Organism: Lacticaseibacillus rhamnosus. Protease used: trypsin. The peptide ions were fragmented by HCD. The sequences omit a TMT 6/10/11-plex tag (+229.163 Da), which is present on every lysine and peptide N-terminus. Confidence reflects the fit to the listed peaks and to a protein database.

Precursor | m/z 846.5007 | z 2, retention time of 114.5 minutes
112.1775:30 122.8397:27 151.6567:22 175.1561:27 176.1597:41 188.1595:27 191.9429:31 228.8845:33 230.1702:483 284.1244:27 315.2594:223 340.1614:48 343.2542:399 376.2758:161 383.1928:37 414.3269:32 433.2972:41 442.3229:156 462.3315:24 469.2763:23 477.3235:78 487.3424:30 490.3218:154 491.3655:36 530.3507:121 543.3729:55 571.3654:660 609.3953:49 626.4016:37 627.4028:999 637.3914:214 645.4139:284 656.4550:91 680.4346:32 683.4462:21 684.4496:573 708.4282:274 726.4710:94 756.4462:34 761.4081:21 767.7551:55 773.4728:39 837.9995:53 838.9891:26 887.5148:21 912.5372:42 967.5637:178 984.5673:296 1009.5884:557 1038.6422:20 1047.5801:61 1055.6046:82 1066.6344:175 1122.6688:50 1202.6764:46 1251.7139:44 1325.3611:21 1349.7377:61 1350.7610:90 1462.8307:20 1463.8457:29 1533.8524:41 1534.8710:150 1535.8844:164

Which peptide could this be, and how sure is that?
IFFAPNQPATK - confident, 99%

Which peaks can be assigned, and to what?
376.2758 is y1, 477.3235 is y2, 645.4139 is y4, 773.4728 is y5, 887.5148 is y6, 984.5673 is y7, 1055.6046 is y8, 1202.6764 is y9, 1349.7377 is y10, 343.2542 is b1, 490.3218 is b2, 637.3914 is b3, 708.4282 is b4, 1047.5801 is b7, 530.3507 is y3-H2O, 627.4028 is y4-H2O, 756.4462 is y5-NH3, 315.2594 is a1, 462.3315 is a2, 609.3953 is a3, 680.4346 is a4, 340.1614 is int PNQ, 230.1702 is cleaved tag

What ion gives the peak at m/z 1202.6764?
The peak at m/z 1202.6764 is assigned to y9, which represents the last 9 residues (FAPNQPATK), charge 1+.

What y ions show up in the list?
y1, y2, y4, y5, y6, y7, y8, y9 and y10.